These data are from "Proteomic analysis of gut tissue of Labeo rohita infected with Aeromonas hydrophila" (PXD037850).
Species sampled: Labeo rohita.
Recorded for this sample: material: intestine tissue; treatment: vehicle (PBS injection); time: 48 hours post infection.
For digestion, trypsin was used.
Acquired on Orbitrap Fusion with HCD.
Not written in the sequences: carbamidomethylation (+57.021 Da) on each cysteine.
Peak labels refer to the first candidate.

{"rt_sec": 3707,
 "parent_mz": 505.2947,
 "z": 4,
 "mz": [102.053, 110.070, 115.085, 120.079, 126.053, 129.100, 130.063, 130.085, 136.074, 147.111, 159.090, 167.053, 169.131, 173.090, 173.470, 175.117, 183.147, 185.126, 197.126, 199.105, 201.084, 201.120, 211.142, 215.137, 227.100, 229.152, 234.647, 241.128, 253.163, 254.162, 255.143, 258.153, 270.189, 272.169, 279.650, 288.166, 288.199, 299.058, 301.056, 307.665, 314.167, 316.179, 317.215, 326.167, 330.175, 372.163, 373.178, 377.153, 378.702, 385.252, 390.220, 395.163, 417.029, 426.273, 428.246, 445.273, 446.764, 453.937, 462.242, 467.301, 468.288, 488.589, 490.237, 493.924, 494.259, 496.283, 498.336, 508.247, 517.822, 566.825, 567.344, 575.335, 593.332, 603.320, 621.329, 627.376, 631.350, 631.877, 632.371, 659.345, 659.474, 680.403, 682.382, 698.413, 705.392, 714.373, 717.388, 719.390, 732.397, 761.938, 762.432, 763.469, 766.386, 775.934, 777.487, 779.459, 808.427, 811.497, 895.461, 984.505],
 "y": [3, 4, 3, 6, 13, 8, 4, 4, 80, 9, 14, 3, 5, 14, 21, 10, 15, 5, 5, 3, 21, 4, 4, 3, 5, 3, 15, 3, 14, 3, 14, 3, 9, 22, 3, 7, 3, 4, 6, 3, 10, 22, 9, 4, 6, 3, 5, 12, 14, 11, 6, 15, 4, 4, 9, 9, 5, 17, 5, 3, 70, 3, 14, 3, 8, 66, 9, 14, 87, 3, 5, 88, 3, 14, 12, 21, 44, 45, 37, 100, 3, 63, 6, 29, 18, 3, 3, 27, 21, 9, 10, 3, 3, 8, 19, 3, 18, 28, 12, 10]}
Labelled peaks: 175.12 [y1]; 272.17 [y2]; 468.29 [y4]; 234.65 [y4^2]; 777.49 [y7]; 467.30 [y8^2]; 517.82 [y9^2]; 575.34 [y10^2]; 631.88 [y11^2]; 680.40 [y12^2]; 453.94 [y12^3]; 761.94 [y13^2]; 270.19 [b2]; 496.28 [b4]; 659.35 [b5]; 330.18 [b5^2]; 378.70 [b6^2]; 984.51 [b8]; 621.33 [b10^2]; 719.39 [b12^2]; 775.93 [b13^2]; 255.14 [y2-NH3]; 566.83 [y10-NH3^2]; 253.16 [b2-NH3]; 169.13 [int(PV-CO)]; 183.15 [int(PI-CO)]; 197.13 [int(PV)]; 199.11 [int(PE-CO)]; 211.14 [int(PI)]; 227.10 [int(PE)]; 258.15 [int(TR)]; 326.17 [int(PID)]; 373.18 [int(DTR)]; 102.05 [imm E]; 136.07 [imm Y]
Best match: LRPEYPIDTRPVIPVPR
Probability correct: 99%
Chemical formula: C93H152N26O24
Precursor mass error: +1.2 ppm
Explained intensity: 58%
Bonds covered: 12 of 16
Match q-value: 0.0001
Precursor neutral mass: 2017.150 Da
Likely also present: EQHIIYTWQGLK [z=3] - 147.11 [y1]; 317.22 [y3]; 395.16 [b3]; 445.27 [y4]; 508.25 [b4]; 631.35 [y5]; 732.40 [y6]; 895.46 [y7]